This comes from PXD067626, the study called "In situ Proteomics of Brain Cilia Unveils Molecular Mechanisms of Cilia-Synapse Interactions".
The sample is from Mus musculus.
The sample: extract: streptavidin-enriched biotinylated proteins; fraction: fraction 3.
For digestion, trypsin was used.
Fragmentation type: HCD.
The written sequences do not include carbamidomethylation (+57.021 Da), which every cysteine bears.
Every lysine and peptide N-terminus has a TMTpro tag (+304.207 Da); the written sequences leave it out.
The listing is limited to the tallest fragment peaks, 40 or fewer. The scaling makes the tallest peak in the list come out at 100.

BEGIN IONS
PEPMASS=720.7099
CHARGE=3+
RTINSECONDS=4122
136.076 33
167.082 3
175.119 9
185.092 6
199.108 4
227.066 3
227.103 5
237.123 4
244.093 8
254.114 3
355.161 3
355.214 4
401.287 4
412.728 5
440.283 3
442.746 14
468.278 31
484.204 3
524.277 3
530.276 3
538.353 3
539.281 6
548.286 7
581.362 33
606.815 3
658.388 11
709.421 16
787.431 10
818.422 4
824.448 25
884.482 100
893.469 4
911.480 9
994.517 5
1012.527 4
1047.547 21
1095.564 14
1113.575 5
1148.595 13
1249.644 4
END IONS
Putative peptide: YIQDSTTYPEQELLR (prob. 99%)
Formula: C90[13C]7H151N21[15N]2O32
Calculated monoisotopic mass: 2159.1071 Da
Error: +0.4 ppm
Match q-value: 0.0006
Protein match: Small G protein signaling modulator 1 (Sgsm1, Q8BPQ7)
Protein positions: 542-556
Organism: Mus musculus
Residues whose order the peaks leave open: Q11-E12
Peak labels: [(136.076, "Y immonium"), (175.119, "y1"), (199.108, "internal PE-CO"), (227.103, "internal PE"), (244.093, "internal QD"), (355.161, "internal PEQ"), (401.287, "y3"), (440.283, "a1"), (442.746, "y7^2"), (468.278, "b1"), (484.204, "internal PEQE"), (524.277, "y8^2"), (581.362, "b2"), (658.388, "y5"), (709.421, "b3"), (787.431, "y6"), (824.448, "b4"), (884.482, "y7"), (893.469, "b5-H2O"), (911.480, "b5"), (994.517, "b6-H2O"), (1012.527, "b6"), (1047.547, "y8"), (1095.564, "b7-H2O"), (1113.575, "b7"), (1148.595, "y9"), (1249.644, "y10")]